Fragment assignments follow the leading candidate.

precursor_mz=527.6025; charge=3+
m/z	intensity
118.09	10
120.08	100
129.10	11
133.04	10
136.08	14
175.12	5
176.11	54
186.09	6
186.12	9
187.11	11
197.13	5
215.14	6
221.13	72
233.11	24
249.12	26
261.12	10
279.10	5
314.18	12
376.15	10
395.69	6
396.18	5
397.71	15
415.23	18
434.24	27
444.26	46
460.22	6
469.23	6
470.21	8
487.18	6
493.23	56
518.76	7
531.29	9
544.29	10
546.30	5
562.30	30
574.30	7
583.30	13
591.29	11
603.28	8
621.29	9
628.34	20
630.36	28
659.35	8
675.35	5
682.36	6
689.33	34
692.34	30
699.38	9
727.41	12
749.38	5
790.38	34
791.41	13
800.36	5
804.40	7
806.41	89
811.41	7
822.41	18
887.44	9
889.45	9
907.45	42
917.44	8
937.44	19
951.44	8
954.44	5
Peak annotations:
  175.12 y1 +R
  444.26 y4 +PTA
  591.29 y5 +M[Oxidation]
  692.34 y6 +T
  791.41 y7 +V
  951.44 y8 +C[Carbamidomethyl]
  434.24 b4
  531.29 b5 +P
  630.36 b6 +V
  889.45 b8 +C[Carbamidomethyl]V
  628.34 y6-CH4SO
  727.41 y7-CH4SO
  887.44 y8-CH4SO
  460.22 int(VC[Carbamidomethyl]VT)
  133.04 immonium C(cam)
  136.08 immonium Y
Candidate peptides:
* KAYAPVC[Carbamidomethyl]VTM[Oxidation]PTAR (prob. 99%)
Modified residues: carbamidomethylation on C7 and oxidation on M10
Chemical formula: C68H113N19O20S2
Theoretical neutral mass: 1579.7851 Da
Share of listed intensity explained: 23%
Backbone bonds with an ion: 8 of 13
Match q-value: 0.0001
From protein: Photosystem II 5 kDa protein, chloroplastic (KIW84_074848, A0A9D4VSA9)
Location: 90-103
Species: Pisum sativum

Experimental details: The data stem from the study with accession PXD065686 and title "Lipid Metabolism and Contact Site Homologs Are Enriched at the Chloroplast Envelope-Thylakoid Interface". The sample material stems from Lathyrus oleraceus. enzyme=trypsin. Acquisition instrument: Orbitrap Eclipse.